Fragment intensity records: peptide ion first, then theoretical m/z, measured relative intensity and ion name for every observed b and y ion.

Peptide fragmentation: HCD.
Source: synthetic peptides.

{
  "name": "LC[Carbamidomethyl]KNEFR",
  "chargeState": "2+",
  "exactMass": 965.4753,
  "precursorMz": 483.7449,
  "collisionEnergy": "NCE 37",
  "peak_mz": [175.12, 322.19, 427.20, 451.23, 565.27, 693.37, 853.40],
  "intensity": [54, 17, 19, 16, 95, 100, 42],
  "label": ["y1", "y2", "y6^2", "y3", "y4", "y5", "y6"]
}

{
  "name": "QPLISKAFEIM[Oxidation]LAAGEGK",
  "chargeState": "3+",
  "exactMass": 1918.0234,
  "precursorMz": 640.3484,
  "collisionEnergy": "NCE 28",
  "peak_mz": [147.11, 204.13, 226.12, 323.18, 333.18, 339.20, 390.20, 396.70, 453.24, 461.24, 532.27, 645.36, 690.86, 734.38, 790.92, 792.39, 847.46, 905.48, 1034.52, 1181.59, 1252.62],
  "intensity": [9, 40, 4, 2, 3, 3, 27, 15, 20, 52, 93, 100, 7, 53, 20, 74, 25, 22, 9, 8, 3],
  "label": ["y1", "y2", "b2", "y7^2", "y3", "b3", "y4", "y8^2", "y9^2", "y5", "y6", "y7", "y13^2", "y14^2", "y15^2", "y8", "y16^2", "y9", "y10", "y11", "y12"]
}

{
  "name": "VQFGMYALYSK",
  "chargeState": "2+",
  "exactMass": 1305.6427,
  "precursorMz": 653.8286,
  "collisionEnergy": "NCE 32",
  "peak_mz": [147.11, 228.13, 234.14, 375.20, 397.21, 432.22, 510.29, 581.33, 744.39, 875.43, 932.45, 1079.52, 1207.58],
  "intensity": [7, 85, 16, 6, 30, 2, 21, 21, 23, 8, 41, 100, 2],
  "label": ["y1", "b2", "y2", "b3", "y3", "b4", "y4", "y5", "y6", "y7", "y8", "y9", "y10"]
}

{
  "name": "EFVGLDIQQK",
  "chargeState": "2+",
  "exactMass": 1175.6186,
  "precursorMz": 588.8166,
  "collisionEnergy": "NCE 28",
  "peak_mz": [147.11, 275.17, 277.12, 376.19, 403.23, 450.76, 516.31, 524.30, 631.34, 744.43, 801.45, 900.51],
  "intensity": [26, 11, 43, 8, 10, 14, 14, 17, 48, 23, 100, 37],
  "label": ["y1", "y2", "b2", "b3", "y3", "y8^2", "y4", "y9^2", "y5", "y6", "y7", "y8"]
}

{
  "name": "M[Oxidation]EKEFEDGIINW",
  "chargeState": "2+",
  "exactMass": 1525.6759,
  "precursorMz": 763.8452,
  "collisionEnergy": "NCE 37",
  "peak_mz": [205.10, 277.09, 319.14, 405.18, 405.67, 432.22, 463.18, 491.69, 534.22, 681.29, 810.33, 925.36, 982.38, 1095.47, 1208.55],
  "intensity": [69, 28, 100, 21, 5, 5, 7, 14, 50, 22, 24, 17, 63, 34, 3],
  "label": ["y1", "b2", "y2", "b3", "b6^2", "y3", "b7^2", "b8^2", "b4", "b5", "b6", "b7", "b8", "b9", "b10"]
}

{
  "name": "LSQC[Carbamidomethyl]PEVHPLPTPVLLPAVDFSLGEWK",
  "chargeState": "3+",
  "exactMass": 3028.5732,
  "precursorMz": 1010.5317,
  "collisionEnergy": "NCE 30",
  "peak_mz": [147.11, 201.12, 329.18, 333.19, 489.21, 519.26, 581.29, 624.82, 632.34, 680.34, 681.36, 719.37, 728.87, 778.40, 834.94, 835.96, 866.44, 891.48, 951.44, 981.47, 1048.49, 1080.54, 1151.57, 1161.57, 1248.63, 1271.19, 1359.67, 1361.71, 1474.79, 1555.79, 1668.88, 1670.92, 1781.96],
  "intensity": [2, 4, 4, 9, 8, 9, 1, 25, 6, 6, 4, 9, 1, 16, 10, 1, 12, 2, 7, 14, 3, 11, 9, 12, 100, 7, 8, 11, 5, 3, 4, 2, 5],
  "label": ["y1", "b2", "b3", "y2", "b4", "y4", "b10^2", "y11^2", "y5", "b12^2", "y12^2", "y6", "b13^2", "b14^2", "b15^2", "y15^2", "y7", "b16^2", "b8", "y8", "b9", "y9", "y10", "b10", "y11", "y23^2", "b12", "y12", "y13", "b14", "b15", "y15", "b16"]
}

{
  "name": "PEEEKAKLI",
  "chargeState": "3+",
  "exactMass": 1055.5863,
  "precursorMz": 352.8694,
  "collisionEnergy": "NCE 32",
  "peak_mz": [132.10, 227.10, 245.19, 356.15, 373.28, 406.71, 444.32, 485.19, 572.41, 613.28, 684.32, 812.41],
  "intensity": [64, 100, 25, 57, 13, 19, 16, 18, 5, 7, 9, 4],
  "label": ["y1", "b2", "y2", "b3", "y3", "b7^2", "y4", "b4", "y5", "b5", "b6", "b7"]
}

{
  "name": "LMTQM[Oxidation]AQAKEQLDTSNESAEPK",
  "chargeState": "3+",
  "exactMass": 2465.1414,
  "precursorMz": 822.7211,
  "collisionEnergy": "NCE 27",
  "peak_mz": [147.11, 244.17, 245.13, 346.18, 531.28, 621.27, 638.80, 660.32, 692.31, 724.33, 752.86, 774.36, 788.38, 820.37, 861.39, 887.93, 891.41, 923.44, 962.44, 996.96, 1060.99, 1077.47, 1111.52, 1112.00, 1177.04, 1190.55, 1318.61, 1447.65],
  "intensity": [10, 66, 39, 9, 14, 13, 26, 12, 12, 11, 15, 27, 25, 11, 42, 16, 9, 57, 51, 55, 25, 82, 75, 100, 10, 27, 11, 11],
  "label": ["y1", "y2", "b2", "b3", "y5", "b5", "b11^2", "y6", "b6", "y13^2", "b13^2", "y7", "y14^2", "b7", "y8", "y16^2", "b8", "y17^2", "y9", "y18^2", "y19^2", "y10", "y20^2", "b20^2", "y21^2", "y11", "y12", "y13"]
}

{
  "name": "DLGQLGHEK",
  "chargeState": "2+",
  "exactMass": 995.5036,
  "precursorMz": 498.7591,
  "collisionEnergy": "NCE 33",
  "peak_mz": [147.11, 229.12, 276.16, 286.14, 356.19, 384.70, 413.21, 414.20, 441.25, 470.24, 527.28, 583.32, 711.38, 768.40, 850.41],
  "intensity": [24, 35, 5, 8, 4, 16, 12, 7, 8, 40, 3, 38, 9, 100, 3],
  "label": ["y1", "b2", "y2", "b3", "y6^2", "y7^2", "y3", "b4", "y8^2", "y4", "b5", "y5", "y6", "y7", "b8"]
}

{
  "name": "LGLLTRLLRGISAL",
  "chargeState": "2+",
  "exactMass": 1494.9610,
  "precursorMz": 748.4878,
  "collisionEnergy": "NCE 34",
  "peak_mz": [132.10, 171.11, 203.14, 284.20, 290.17, 397.28, 460.28, 499.83, 518.85, 547.36, 550.35, 603.91, 606.89, 616.38, 647.42, 654.43, 663.43, 682.94, 691.95, 729.46, 767.51, 842.55, 880.60, 1093.72, 1099.69],
  "intensity": [7, 8, 6, 20, 3, 2, 1, 1, 12, 3, 2, 2, 3, 5, 5, 4, 2, 7, 100, 6, 2, 9, 4, 1, 2],
  "label": ["y1", "b2", "y2", "b3", "y3", "b4", "y5", "y9^2", "b9^2", "b10^2", "y10^2", "b11^2", "y11^2", "y6", "b12^2", "b6", "y12^2", "b13^2", "y13^2", "y7", "b7", "y8", "b8", "b10", "y10"]
}